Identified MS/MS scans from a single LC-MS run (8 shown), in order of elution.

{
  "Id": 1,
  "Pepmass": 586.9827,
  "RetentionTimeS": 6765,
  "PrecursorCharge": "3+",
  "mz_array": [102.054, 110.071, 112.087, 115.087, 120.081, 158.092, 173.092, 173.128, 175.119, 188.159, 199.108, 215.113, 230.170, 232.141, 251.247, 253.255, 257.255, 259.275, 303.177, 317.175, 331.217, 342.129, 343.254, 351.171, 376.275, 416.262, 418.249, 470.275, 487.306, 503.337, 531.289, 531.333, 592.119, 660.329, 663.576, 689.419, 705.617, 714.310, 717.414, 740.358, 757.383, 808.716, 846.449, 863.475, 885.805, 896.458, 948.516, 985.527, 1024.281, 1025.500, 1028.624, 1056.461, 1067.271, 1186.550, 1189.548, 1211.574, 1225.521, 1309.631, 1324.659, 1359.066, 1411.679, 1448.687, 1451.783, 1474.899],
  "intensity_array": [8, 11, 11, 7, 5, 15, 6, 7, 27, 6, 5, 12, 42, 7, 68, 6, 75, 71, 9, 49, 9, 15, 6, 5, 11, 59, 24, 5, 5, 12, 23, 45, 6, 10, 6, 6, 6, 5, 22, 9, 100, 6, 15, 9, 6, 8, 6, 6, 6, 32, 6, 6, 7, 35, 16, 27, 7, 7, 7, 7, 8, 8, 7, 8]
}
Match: (tmt)-TSLWERPEDLAGR - 99%
Modifications: a TMT 6/10/11-plex tag on the N-terminus
Annotated peaks:
- 102.054: imm E
- 112.087: imm R-NH3
- 158.092: y1-NH3
- 175.119: y1
- 215.113: y2-NH3
- 230.170: whole tag
- 232.141: y2
- 303.177: y3
- 331.217: b1
- 342.129: int(PED)
- 416.262: y4
- 418.249: b2
- 503.337: a3
- 531.289: y5
- 531.333: b3
- 660.329: y6
- 689.419: a4
- 717.414: b4
- 740.358: y7-NH3
- 757.383: y7
- 846.449: b5
- 896.458: y8-NH3
- 985.527: b6-NH3
- 1025.500: y9-NH3
- 1211.574: y10-NH3
- 1324.659: y11-NH3

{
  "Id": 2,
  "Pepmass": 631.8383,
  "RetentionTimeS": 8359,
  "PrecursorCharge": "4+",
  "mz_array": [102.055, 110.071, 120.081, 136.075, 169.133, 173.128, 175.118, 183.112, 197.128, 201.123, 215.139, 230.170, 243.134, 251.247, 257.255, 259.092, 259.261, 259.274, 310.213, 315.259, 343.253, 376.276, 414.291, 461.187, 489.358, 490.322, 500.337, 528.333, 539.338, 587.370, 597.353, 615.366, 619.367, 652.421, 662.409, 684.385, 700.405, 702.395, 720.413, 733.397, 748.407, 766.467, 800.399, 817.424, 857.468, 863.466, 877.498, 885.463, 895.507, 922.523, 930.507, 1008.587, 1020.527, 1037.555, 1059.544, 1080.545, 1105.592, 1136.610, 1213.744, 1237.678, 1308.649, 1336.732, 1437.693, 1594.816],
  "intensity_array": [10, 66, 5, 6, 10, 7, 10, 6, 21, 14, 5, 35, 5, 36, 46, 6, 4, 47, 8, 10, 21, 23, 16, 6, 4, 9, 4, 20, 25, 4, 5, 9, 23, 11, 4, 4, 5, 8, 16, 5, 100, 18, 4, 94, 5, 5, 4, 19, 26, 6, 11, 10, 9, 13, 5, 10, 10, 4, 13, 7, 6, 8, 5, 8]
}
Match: (tmt)-LANSSDLEEVTVDENK(tmt)FR - 99%
Modifications: a TMT 6/10/11-plex tag on the N-terminus and a TMT 6/10/11-plex tag on K16
Annotated peaks:
- 102.055: imm E
- 120.081: imm F
- 175.118: y1
- 230.170: whole tag
- 315.259: a1
- 343.253: b1
- 414.291: b2
- 500.337: a3
- 528.333: b3
- 587.370: a4
- 597.353: b4-H2O
- 615.366: b4
- 662.409: y3-NH3
- 684.385: b5-H2O
- 702.395: b5
- 733.397: y10 2+
- 800.399: b6-NH3
- 817.424: b6
- 922.523: y5
- 930.507: b7
- 1020.527: y6-NH3
- 1037.555: y6
- 1059.544: b8
- 1136.610: y7
- 1237.678: y8
- 1336.732: y9
- 1594.816: y11

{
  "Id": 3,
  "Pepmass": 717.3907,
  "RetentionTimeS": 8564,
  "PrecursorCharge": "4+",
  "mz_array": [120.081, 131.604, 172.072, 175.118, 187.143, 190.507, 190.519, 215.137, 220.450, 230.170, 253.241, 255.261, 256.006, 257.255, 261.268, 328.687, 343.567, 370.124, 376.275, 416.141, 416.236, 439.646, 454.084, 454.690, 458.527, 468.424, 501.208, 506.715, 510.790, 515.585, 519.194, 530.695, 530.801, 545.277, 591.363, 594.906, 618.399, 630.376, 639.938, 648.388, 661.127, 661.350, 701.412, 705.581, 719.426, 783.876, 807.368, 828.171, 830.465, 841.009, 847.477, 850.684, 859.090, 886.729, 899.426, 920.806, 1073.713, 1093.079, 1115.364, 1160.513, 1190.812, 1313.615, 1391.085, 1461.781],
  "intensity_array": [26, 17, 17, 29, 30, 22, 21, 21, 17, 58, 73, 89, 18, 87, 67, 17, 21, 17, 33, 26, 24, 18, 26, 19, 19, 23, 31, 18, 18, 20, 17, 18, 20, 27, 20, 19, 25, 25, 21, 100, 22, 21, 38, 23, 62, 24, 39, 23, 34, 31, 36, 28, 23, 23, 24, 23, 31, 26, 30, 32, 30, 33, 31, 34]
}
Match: (tmt)-ADEFDK(tmt)DGENIITLQAGTNK(tmt) - 90%
Modifications: a TMT 6/10/11-plex tag on the N-terminus, a TMT 6/10/11-plex tag on K6 and a TMT 6/10/11-plex tag on K20
Annotated peaks:
- 120.081: imm F
- 230.170: whole tag
- 376.275: y1
- 416.141: int(DGEN)
- 416.236: b2
- 545.277: b3
- 591.363: y3
- 630.376: y4-H2O
- 648.388: y4
- 701.412: y11 2+
- 719.426: y5
- 807.368: b5
- 830.465: y6-NH3
- 847.477: y6

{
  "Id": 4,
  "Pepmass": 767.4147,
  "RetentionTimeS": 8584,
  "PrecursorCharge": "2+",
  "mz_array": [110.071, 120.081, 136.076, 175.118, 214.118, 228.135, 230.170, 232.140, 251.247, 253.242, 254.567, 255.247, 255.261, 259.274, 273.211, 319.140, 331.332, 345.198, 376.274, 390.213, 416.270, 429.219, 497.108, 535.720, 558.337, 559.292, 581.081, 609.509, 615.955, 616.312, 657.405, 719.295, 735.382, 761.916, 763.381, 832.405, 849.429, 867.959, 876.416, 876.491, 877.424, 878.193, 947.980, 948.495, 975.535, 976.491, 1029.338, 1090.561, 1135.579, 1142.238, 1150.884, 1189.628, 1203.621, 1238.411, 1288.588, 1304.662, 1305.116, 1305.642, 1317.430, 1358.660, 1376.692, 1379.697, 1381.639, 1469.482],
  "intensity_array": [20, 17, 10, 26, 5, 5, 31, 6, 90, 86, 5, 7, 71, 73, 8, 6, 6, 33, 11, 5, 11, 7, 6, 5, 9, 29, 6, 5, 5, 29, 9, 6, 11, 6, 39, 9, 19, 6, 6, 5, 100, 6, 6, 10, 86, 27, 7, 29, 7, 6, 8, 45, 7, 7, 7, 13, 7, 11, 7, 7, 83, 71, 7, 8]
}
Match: (tmt)-DVDGFNVINVGR - 99%
Modifications: a TMT 6/10/11-plex tag on the N-terminus
Annotated peaks:
- 120.081: imm F
- 175.118: y1
- 230.170: whole tag
- 232.140: y2
- 319.140: int(GFN)
- 345.198: b1
- 416.270: a2
- 558.337: y5
- 559.292: b3
- 616.312: b4
- 657.405: y6
- 735.382: a5
- 763.381: b5
- 849.429: a6
- 877.424: b6
- 948.495: a7
- 975.535: y9
- 976.491: b7
- 1090.561: y10
- 1189.628: y11
- 1203.621: b9

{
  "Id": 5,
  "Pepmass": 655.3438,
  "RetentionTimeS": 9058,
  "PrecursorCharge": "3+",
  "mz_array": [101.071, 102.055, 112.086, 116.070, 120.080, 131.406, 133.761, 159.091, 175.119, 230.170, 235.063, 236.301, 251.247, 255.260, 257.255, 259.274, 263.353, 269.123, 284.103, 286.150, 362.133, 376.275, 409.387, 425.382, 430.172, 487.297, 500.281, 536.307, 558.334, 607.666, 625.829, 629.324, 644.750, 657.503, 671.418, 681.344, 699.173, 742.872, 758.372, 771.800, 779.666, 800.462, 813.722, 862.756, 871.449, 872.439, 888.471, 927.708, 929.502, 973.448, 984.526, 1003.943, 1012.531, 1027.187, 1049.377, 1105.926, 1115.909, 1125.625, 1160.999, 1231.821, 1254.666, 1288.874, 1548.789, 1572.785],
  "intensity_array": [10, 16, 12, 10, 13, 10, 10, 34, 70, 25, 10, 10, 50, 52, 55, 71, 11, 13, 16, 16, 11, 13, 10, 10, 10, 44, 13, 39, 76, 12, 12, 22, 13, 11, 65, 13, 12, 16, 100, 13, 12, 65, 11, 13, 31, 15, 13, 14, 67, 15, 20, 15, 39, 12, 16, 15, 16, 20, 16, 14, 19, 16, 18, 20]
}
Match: (tmt)-MREELM(ox)EELAALQR - 99%
Modifications: a TMT 6/10/11-plex tag on the N-terminus and oxidation on M6
Annotated peaks:
- 101.071: imm Q
- 102.055: imm E
- 112.086: imm R-NH3
- 175.119: y1
- 230.170: whole tag
- 286.150: y2-NH3
- 487.297: y4
- 500.281: b2-NH3
- 558.334: y5
- 629.324: b3-NH3
- 671.418: y6
- 758.372: b4-NH3
- 800.462: y7
- 871.449: b5-NH3
- 888.471: b5
- 929.502: y8
- 1125.625: y10-CH4SO
- 1254.666: y11-CH4SO

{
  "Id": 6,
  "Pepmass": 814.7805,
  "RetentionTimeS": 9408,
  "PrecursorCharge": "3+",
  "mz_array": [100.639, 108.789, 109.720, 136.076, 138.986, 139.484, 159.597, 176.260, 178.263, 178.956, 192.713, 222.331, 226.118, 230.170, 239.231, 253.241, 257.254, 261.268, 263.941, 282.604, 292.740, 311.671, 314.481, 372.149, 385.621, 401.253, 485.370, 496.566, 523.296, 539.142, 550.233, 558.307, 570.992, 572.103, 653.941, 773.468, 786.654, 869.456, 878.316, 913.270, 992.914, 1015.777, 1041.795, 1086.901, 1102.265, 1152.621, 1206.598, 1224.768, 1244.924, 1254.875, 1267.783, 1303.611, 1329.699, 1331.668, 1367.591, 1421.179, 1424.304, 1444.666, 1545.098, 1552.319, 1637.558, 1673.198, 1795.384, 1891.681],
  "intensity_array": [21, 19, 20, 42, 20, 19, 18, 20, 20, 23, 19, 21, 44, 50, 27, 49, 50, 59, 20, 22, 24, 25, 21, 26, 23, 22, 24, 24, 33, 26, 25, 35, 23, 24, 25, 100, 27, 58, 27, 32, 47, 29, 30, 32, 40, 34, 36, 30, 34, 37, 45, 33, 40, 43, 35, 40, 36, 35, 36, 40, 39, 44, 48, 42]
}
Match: (tmt)-DNVPVDEYGLPQIPQTAK(tmt) - 90%
Modifications: a TMT 6/10/11-plex tag on the N-terminus and a TMT 6/10/11-plex tag on K18
Annotated peaks:
- 136.076: imm Y
- 230.170: whole tag
- 558.307: b3
- 773.468: y5
- 869.456: b6
- 1331.668: b10

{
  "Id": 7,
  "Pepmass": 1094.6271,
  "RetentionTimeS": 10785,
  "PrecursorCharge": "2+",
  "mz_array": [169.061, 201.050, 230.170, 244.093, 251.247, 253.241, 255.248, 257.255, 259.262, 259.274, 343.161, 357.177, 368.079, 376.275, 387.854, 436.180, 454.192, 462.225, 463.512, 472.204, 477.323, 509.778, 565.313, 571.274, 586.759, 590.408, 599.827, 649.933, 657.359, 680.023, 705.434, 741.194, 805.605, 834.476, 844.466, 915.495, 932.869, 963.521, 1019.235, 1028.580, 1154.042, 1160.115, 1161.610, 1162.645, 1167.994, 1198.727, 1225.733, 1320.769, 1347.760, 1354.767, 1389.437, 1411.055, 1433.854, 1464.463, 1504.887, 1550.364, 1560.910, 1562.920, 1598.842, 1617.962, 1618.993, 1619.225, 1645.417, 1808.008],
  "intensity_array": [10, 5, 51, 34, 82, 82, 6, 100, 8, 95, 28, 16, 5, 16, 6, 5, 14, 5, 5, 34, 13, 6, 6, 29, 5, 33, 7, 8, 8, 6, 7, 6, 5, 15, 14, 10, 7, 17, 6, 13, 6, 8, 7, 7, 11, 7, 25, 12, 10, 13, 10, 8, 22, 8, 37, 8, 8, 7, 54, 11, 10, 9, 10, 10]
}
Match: (ac)-SGGLDVLALK(tmt)EEDITK(tmt) - 99%
Modifications: acetylation on the N-terminus, a TMT 6/10/11-plex tag on K10 and a TMT 6/10/11-plex tag on K16
Annotated peaks:
- 169.061: b2-H2O
- 230.170: whole tag
- 244.093: b3
- 343.161: int(GGLD)
- 357.177: b4
- 376.275: y1
- 454.192: b5-H2O
- 472.204: b5
- 477.323: y2
- 571.274: b6
- 590.408: y3
- 705.434: y4
- 834.476: y5
- 963.521: y6
- 1225.733: b10
- 1320.769: y7
- 1354.767: b11
- 1433.854: y8
- 1504.887: y9
- 1598.842: b13

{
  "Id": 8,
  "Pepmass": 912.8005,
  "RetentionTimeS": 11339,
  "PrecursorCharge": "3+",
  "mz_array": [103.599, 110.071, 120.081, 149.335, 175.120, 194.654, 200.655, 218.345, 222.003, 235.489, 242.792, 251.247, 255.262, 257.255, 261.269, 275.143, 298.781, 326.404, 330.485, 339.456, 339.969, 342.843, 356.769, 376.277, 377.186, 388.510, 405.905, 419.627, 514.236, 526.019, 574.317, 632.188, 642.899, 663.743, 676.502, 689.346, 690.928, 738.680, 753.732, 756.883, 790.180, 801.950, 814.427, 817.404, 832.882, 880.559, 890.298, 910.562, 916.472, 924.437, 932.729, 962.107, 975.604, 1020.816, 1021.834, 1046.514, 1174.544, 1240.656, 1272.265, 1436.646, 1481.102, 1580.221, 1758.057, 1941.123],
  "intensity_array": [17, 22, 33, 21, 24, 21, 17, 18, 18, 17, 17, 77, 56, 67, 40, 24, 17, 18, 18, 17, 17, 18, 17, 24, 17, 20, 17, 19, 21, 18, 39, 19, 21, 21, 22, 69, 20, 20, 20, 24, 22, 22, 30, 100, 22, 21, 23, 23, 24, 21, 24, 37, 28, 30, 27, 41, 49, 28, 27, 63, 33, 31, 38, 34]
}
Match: (tmt)-SWADQVEEFDINQQVDNLK(tmt) - 90%
Modifications: a TMT 6/10/11-plex tag on the N-terminus and a TMT 6/10/11-plex tag on K19
Annotated peaks:
- 120.081: imm F
- 376.277: y1
- 574.317: b3
- 689.346: b4
- 817.404: b5
- 916.472: b6
- 1174.544: b8
- 1436.646: b10

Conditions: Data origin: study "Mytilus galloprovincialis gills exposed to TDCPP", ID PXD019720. The sample was prepared from Mytilus galloprovincialis. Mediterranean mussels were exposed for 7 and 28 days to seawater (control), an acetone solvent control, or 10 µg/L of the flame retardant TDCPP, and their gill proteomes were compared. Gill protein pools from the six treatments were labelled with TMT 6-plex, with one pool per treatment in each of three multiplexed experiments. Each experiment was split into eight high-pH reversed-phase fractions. Sample conditions: run type: fraction series; material: gills; mixed conditions: control, solvent control (acetone) and TDCPP 10 µg/L at 7 and 28 days; extract: high pH reversed-phase peptide fraction; fraction: fraction 4. Protein cleavage by trypsin. Instrument: LTQ Orbitrap Elite.